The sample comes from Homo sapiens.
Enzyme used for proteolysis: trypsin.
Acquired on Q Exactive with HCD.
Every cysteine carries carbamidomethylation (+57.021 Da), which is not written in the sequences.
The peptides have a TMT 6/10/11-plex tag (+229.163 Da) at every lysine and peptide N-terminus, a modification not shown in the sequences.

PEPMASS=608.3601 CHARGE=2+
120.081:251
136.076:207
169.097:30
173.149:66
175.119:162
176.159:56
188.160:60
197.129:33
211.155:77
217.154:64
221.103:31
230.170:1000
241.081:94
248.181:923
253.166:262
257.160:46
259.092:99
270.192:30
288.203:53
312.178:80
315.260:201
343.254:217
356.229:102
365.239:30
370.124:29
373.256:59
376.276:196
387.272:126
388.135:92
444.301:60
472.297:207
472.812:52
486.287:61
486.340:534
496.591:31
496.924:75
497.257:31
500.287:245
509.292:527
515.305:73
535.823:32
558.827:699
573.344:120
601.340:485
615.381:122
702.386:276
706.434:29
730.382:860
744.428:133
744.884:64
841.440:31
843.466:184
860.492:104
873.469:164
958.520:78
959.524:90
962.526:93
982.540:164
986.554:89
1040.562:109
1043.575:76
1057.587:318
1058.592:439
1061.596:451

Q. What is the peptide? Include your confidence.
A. IEEEIRVV
ID confidence: firm

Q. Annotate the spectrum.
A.
- y2, 217.15
- tag ion, 230.17
- a1, 315.26
- b1, 343.25
- y3-17, 356.23
- int. EEE-18, 370.12
- y3, 373.26
- int. EEE, 388.14
- a2, 444.30
- b2, 472.30
- y4, 486.34
- b6(2+), 500.29
- a3, 573.34
- b3, 601.34
- y5, 615.38
- a4, 702.39
- b4, 730.38
- y6, 744.43
- b5, 843.47
- y7, 873.47
- b6-17, 982.54

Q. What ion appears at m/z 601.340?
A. The signal at m/z 601.340 corresponds to b3, namely the first 3 residues (IEE), charge 1+.

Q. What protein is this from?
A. Plectin (PLEC, Q15149), residues 1587 to 1594.

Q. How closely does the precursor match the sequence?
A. Calculated m/z 608.3609 implies an error of -1.4 ppm.